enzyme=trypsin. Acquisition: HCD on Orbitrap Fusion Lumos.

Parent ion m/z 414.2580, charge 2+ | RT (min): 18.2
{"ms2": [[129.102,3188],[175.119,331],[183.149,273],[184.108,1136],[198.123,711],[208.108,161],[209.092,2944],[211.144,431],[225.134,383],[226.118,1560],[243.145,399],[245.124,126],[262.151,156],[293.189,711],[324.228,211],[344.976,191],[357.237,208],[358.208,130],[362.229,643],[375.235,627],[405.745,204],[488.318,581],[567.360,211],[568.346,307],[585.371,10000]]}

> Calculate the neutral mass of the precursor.
(m/z − 1.00728) × 2 = 826.501 Da.

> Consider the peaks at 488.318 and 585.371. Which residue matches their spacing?
With a residue mass of 97.053, proline (P) matches the gap of 97.053.

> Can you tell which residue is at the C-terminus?
The residue is arginine (R).

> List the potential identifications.
NKPLISR [99%]

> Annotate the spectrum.
585.371 = y5, 226.118 = b2-NH3, 293.189 = y5^2, 375.235 = y3, 488.318 = y4, 211.144 = internal PL, 243.145 = b2, 225.134 = b2-H2O, 175.119 = y1, 568.346 = y5-NH3, 183.149 = internal PL-CO, 567.360 = y5-H2O, 324.228 = internal PLI, 357.237 = y6^2, 405.745 = prec-NH3^2, 262.151 = y2, 358.208 = y3-NH3, 245.124 = y2-NH3

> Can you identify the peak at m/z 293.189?
The ion at m/z 293.189 is y5^2, corresponding to the last 5 residues (PLISR), charge 2+.

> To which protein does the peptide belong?
Calcium-transporting ATPase (ATP2B2, A0A2I3MEJ2, Papio anubis), residues 943 to 949; the same sequence is also encoded elsewhere (other genes: 2).